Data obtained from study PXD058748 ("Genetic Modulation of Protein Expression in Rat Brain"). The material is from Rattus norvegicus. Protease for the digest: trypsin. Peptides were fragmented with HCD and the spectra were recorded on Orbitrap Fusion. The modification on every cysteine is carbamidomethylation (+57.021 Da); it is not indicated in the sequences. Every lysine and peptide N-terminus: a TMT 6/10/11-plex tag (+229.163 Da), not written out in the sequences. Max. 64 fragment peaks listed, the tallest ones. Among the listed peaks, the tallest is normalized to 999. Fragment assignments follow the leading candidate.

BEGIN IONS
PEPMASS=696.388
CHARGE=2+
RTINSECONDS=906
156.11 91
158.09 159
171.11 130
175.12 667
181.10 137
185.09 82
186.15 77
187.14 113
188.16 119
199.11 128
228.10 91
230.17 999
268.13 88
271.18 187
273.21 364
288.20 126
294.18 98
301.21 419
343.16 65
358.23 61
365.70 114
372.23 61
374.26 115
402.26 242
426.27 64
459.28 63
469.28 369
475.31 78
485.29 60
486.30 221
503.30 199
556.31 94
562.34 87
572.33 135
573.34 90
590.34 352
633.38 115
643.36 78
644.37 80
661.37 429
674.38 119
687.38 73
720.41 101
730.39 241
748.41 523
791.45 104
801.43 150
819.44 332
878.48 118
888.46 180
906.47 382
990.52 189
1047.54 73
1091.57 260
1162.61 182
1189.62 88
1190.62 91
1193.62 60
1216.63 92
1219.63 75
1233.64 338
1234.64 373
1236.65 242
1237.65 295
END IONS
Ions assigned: y1-NH3 158.09, int PT-CO 171.11, y1 175.12, int PT-H2O 181.10, int SP 185.09, int PT 199.11, cleaved tag 230.17, y2-NH3 271.18, a1 273.21, y2 288.20, b1 301.21, int SASP 343.16, y3-NH3 372.23, a2 374.26, b2 402.26, y4-NH3 469.28, a3 475.31, b3-H2O 485.29, y4 486.30, b3 503.30, y5-NH3 556.31, a4 562.34, b4-H2O 572.33, y5 573.34, b4 590.34, a5 633.38, b5-H2O 643.36, y6 644.37, b5 661.37, parent-H2O^2+ 687.38, a6 720.41, b6-H2O 730.39, b6 748.41, a7 791.45, b7-H2O 801.43, b7 819.44, a8 878.48, b8-H2O 888.46, b8 906.47, y10 990.52, y11 1091.57
Leading candidate: ATTSASASPTLR
Certainty: confident, 99%
Chemical formula: C55[13C]4H103N16[15N]O21
Calculated monoisotopic mass: 1390.7619 Da
Share of listed intensity explained: 75%
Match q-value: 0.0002
Species: Rattus norvegicus
Neutral mass: 1390.761 Da
Stretches of unproven order: P9-T10